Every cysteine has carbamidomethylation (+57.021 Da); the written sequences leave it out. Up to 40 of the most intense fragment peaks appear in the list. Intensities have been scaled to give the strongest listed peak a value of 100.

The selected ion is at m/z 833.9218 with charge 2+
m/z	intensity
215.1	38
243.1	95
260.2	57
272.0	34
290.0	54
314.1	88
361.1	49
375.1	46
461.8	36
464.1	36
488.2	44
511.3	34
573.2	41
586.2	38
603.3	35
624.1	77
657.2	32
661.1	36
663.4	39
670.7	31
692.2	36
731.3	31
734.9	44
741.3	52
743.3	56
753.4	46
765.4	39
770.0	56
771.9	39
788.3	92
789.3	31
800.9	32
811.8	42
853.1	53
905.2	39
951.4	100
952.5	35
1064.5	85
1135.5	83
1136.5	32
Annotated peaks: 260.2 y2+ +IK | 375.1 y3+ +D | 488.2 y4+ +I | 603.3 y5+ +D | 731.3 y6+ +Q | 788.3 y7+ +G | 951.4 y8+ +Y | 1064.5 y9+ +L | 1135.5 y10+ +A | 243.1 b2+ +LE | 314.1 b3+ +A | 215.1 a2+ | 789.3 y7+ 13C | 952.5 y8+ 13C | 1136.5 y10+ 13C
First choice: LEAAM[Oxidation]ALYGQDIDIK
Est. probability: 0.99
Modifications: oxidation on M5; Calculated monoisotopic mass: 1665.8284 Da; Error: +0.4 ppm; Matched intensity: 45%; Backbone bonds with an ion: 11 of 14; From protein: Aminomethyltransferase (gcvT, Q113P0); Order not shown by the fragments: L1-E2, A4-M5, I14-K15

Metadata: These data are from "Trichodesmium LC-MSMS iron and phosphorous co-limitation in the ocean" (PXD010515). The sample was taken from Trichodesmium erythraeum IMS101. Digestion protease: trypsin. The peptides were measured on Orbitrap Fusion. Fragments were measured at unit resolution, so match them within 0.5 m/z.